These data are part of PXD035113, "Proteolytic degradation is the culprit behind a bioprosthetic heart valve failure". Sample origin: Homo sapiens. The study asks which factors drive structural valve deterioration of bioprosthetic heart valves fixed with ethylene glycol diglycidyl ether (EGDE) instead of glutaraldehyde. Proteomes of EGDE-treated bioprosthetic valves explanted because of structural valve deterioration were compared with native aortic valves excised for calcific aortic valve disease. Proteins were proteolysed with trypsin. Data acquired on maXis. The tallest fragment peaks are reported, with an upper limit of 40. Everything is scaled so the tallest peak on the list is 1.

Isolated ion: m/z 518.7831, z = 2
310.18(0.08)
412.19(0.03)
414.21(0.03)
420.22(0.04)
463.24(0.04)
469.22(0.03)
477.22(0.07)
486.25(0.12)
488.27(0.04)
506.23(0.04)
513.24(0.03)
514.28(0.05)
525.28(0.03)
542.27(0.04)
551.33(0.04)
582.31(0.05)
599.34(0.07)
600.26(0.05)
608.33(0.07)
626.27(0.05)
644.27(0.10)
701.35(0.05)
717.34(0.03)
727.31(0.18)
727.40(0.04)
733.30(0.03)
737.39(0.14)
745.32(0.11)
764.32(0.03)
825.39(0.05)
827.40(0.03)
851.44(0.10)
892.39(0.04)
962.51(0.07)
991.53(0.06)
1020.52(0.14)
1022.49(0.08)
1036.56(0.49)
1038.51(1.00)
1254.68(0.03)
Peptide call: [+57.0215]-KNWIQYK, probability 0.50; else K[+57.0215]NWIQYK, probability 0.40
The site of the modification is ambiguous.
Measured neutral mass: 1035.552 Da
Ions assigned (best match): 310.18 y2, 469.22 b3-NH3, 486.25 b3, 551.33 y4, 582.31 b4-NH3, 599.34 b4, 727.40 b5, 737.39 y5, 851.44 y6, 1036.56 prec